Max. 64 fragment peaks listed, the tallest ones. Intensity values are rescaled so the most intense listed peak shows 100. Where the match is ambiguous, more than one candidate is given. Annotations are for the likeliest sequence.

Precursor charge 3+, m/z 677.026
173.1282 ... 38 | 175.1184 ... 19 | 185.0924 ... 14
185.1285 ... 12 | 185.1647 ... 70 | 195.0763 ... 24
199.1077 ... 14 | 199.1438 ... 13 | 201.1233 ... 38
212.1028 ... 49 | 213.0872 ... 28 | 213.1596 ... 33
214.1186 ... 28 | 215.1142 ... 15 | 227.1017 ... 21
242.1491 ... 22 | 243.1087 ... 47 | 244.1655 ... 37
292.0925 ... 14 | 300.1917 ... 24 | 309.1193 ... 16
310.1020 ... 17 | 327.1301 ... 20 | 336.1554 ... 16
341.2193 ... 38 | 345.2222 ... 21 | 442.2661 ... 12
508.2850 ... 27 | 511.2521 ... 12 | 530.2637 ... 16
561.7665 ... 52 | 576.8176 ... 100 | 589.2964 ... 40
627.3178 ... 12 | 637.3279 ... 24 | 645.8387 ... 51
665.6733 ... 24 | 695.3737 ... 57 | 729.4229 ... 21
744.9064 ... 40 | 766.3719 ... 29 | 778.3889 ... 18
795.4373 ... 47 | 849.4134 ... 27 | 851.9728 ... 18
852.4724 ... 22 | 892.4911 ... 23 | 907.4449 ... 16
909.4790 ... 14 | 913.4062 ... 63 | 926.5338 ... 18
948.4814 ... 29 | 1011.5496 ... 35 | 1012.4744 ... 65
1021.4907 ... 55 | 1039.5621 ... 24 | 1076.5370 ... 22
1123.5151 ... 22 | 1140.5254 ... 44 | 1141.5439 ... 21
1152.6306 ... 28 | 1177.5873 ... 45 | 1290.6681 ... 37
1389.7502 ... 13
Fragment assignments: 244.1655 (y2+ +PK); 907.4449 (y7+); 1021.4907 (y8+ +N); 511.2521 (y8++); 1177.5873 (y10+ +GV); 589.2964 (y10++); 1290.6681 (y11+ +L); 645.8387 (y11++); 1389.7502 (y12+ +V); 695.3737 (y12++); 744.9064 (y13++ +V); 795.4373 (y14++ +T); 851.9728 (y15++ +I); 909.4790 (y16++ +D); 212.1028 (b2+ +NP); 327.1301 (b3+ +D); 637.3279 (y11-NH3++); 195.0763 (b2-NH3+); 309.1193 (b3-H2O+); 310.1020 (b3-NH3+); 300.1917 (internal TVV); 852.4724 (y15++ isotope)
Top hit: NPDITVVLGVNEEKYNPK
Probability correct: 99%
Competing matches: n/a
PTMs: none | Share of listed intensity explained: 36% | Species: Aquifex aeolicus | Stretches of unproven order: N1-P2, G9-V10, E12-N16, P17-K18
Another precursor seems to contribute: VLQVM[+15.9949]EEYGLR, charge 2, m/z 676.85; its peaks: 175.1184 (y1+); 213.1596 (b2+); 341.2193 (b3+); 345.2222 (y3+); 508.2850 (y4+); 766.3719 (y6+); 913.4062 (y7+); 1012.4744 (y8+)

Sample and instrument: The sample is from Aquifex aeolicus. Recorded for this sample: strain: VF5; material: cells; medium: SME mineral medium with H2/CO2 and thiosulfate; time: late exponential phase; extract: soluble fraction. The proteins were cleaved with trypsin. Mass spectrometer: Q Exactive. Fragmentation method: HCD.